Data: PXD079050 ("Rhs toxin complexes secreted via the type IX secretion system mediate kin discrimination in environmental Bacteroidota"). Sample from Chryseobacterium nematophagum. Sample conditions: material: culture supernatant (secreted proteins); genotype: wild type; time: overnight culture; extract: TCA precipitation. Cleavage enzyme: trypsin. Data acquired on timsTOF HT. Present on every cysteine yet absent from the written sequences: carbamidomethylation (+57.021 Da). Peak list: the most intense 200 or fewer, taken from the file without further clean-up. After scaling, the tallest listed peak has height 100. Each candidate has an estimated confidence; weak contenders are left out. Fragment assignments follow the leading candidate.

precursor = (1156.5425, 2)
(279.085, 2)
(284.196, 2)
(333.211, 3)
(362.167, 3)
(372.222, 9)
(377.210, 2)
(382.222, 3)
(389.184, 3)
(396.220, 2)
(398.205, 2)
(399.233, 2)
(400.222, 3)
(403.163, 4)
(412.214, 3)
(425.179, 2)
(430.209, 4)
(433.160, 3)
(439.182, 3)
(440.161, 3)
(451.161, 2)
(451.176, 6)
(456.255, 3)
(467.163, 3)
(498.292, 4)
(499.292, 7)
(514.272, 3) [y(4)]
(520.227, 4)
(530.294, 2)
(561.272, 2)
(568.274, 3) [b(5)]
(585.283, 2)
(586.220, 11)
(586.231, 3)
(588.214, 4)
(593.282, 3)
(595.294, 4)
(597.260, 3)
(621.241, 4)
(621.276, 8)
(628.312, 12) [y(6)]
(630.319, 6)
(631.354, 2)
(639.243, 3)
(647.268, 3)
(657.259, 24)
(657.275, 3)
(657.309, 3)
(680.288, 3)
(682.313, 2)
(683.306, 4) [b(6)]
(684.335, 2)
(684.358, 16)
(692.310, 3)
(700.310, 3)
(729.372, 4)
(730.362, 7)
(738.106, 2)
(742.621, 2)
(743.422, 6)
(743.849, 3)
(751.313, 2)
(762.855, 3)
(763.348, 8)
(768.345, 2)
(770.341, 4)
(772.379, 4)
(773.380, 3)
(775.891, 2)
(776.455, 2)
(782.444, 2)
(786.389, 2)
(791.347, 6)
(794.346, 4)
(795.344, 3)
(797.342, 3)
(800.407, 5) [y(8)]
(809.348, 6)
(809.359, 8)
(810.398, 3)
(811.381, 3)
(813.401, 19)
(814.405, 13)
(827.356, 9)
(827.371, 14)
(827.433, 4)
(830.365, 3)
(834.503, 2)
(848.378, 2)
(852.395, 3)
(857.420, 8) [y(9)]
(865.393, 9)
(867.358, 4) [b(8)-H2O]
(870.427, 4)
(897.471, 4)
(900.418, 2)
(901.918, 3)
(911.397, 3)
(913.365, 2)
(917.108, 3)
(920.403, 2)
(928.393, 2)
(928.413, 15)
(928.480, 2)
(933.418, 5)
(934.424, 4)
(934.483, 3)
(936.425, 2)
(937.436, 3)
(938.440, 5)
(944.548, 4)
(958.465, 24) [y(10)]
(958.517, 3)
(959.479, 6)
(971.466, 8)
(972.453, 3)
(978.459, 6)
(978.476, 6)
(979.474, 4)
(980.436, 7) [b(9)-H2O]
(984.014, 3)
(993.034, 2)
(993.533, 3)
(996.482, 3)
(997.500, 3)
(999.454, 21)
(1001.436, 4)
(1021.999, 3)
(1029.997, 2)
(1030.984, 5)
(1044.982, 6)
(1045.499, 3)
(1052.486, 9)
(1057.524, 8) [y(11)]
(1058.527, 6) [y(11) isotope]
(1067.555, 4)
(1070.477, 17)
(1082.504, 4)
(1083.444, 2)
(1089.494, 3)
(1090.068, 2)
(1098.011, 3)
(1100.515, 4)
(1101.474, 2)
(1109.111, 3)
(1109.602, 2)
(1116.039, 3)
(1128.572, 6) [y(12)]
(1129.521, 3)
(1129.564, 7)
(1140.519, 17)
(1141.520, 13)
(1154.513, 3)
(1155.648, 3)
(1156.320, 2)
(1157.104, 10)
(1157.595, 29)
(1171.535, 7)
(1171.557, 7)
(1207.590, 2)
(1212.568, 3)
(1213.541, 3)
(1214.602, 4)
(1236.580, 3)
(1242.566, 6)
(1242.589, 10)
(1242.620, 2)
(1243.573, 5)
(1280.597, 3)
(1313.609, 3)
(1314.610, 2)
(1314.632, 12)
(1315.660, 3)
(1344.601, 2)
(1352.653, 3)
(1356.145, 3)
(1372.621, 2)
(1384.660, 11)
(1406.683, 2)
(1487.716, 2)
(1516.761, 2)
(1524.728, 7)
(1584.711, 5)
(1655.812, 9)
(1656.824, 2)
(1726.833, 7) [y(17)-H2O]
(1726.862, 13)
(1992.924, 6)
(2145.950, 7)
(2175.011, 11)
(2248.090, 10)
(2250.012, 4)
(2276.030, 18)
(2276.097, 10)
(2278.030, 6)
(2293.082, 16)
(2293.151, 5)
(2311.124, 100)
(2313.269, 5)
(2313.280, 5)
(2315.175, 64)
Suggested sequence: GSIFYN[Deamidated]N[Deamidated]SLWAVTGATGGGYFK
Probability: 80%